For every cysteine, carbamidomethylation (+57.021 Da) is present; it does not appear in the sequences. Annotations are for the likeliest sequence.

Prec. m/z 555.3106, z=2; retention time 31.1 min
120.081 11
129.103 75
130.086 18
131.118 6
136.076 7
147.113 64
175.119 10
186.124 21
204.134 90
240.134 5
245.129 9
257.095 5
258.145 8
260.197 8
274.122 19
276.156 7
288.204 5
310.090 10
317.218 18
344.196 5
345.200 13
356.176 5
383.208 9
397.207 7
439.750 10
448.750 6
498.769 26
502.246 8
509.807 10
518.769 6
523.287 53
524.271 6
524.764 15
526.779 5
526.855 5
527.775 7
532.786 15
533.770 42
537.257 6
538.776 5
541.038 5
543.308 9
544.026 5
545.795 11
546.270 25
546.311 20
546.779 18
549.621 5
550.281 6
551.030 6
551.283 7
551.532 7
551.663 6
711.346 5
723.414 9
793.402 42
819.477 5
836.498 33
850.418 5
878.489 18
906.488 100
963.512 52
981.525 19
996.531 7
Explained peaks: 147.113 = y1 | 204.134 = y2 | 317.218 = y3 | 723.414 = y6 | 836.498 = y7 | 996.531 = y8 | 498.769 = y8^2 | 274.122 = b2 | 543.308 = b4 | 793.402 = b6 | 397.207 = b6^2 | 906.488 = b7 | 963.512 = b8 | 129.103 = y1-H2O | 130.086 = y1-NH3 | 186.124 = y2-H2O | 819.477 = y7-NH3 | 878.489 = a7 | 546.311 = precursor-H2O^2 | 136.076 = immonium Y
Likeliest peptide: LCIRSYIGK, firm, 99%
Molecular formula: C49H84N14O13S | Monoisotopic mass: 1108.6063 Da | Precursor mass error: +0.3 ppm | Cleavages seen: 7 of 8 | Neutral mass: 1108.607 Da | Residues whose order the peaks leave open: S5-Y6

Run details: The sample: run type: standard. Which fragmentation method? HCD. Origin: chemical peptide synthesis.